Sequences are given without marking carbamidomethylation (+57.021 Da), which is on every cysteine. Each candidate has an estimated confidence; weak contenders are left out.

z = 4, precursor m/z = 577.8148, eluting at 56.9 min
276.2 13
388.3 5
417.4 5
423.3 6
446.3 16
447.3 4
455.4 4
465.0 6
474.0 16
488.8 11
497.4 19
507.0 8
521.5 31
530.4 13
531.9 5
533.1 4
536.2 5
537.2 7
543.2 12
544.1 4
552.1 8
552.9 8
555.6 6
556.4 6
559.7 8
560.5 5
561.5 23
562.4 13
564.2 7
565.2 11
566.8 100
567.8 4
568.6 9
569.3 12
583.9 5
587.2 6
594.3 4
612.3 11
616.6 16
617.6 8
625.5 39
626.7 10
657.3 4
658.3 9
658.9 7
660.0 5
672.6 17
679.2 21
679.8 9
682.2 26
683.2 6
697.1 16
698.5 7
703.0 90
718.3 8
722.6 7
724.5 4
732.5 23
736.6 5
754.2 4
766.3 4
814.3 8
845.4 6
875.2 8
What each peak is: 276.2 is y2 +TR; 587.2 is y5 +PVD; 724.5 is y6 +H; 497.4 is y9^2 +GVL; 561.5 is y10^2 +Q; 625.5 is y11^2 +Q; 732.5 is y13^2 +TL; 488.8 is y13^3; 814.3 is y14^2 +Y; 543.2 is y14^3; 569.3 is b5; 845.4 is b7 +LY; 474.0 is b8^2 +T; 530.4 is b9^2 +L; 594.3 is b10^2 +Q; 658.3 is b11^2 +Q; 682.2 is b6 or y12^2
Interpretation: RPADELYTLQQGVLHPVDTR
Assignment confidence: very strong
Other contenders: -
PTMs: none | Formula: C101H162N30O32 | Monoisotopic mass: 2307.1971 Da | Mass error: +14.3 ppm | Intensity explained: 30% | Bond coverage: 10 of 19 | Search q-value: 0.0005

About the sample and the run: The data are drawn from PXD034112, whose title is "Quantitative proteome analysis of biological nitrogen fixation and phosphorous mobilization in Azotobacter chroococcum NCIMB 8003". Sample conditions: organism: Azotobacter chroococcum; strain: NCIMB 8003; material: cells. Peptides were produced with trypsin as the protease. For these measurements the instrument was Orbitrap Fusion and fragmentation was done by CID. Fragment m/z values are accurate only to about 0.5.